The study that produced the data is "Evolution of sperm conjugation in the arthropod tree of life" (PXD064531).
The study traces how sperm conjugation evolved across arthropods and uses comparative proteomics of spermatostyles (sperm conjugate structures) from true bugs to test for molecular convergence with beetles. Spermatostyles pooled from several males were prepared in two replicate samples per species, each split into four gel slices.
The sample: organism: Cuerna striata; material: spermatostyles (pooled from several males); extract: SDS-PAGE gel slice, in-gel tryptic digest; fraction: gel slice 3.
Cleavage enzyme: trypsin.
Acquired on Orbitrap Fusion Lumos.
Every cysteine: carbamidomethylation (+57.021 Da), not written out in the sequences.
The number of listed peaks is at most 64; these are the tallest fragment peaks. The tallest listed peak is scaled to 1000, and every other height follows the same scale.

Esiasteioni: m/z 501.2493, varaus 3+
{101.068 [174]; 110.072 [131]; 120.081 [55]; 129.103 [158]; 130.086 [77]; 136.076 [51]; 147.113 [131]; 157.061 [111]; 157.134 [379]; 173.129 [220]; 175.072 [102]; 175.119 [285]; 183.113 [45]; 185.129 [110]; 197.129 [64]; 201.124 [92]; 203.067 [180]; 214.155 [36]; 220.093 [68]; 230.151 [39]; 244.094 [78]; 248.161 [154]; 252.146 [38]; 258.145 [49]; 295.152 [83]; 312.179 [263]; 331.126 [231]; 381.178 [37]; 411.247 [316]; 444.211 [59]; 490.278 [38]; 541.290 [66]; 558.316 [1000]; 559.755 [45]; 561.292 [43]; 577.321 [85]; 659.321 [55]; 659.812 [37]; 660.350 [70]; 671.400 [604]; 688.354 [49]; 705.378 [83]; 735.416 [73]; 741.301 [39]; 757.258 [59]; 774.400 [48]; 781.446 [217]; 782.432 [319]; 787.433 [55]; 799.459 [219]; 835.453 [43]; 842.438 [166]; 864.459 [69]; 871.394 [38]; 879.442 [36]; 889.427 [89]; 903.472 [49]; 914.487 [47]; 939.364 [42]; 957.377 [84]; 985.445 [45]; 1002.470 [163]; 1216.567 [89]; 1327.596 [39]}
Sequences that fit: {"ALTVDCHQSEITK": "confident"}
Modified residues: only the fixed ones; Calculated mass: 1500.7242 Da; Share of listed intensity explained: 23%; Backbone bonds with an ion: 8 of 12; Precursor neutral mass: 1500.726 Da; Order not fixed by the main ion series: A1-L2, V4-D5, S9-I11
Peak annotations:
110.07,imm. H
129.10,y1-H2O
130.09,y1-NH3
147.11,y1
157.13,a2
185.13,b2
230.15,y2-H2O
248.16,y2
577.32,y5
688.35,y6-NH3
705.38,y6
842.44,y7
985.45,y8-NH3
1002.47,y8
1216.57,y10
Likely also present: SDQLFVHR [z=2] - y1 175.12, b2 203.07, y2 312.18, b3 331.13, y3 411.25, b4 444.21, y4 558.32, y5 671.40, y6 799.46, y7 914.49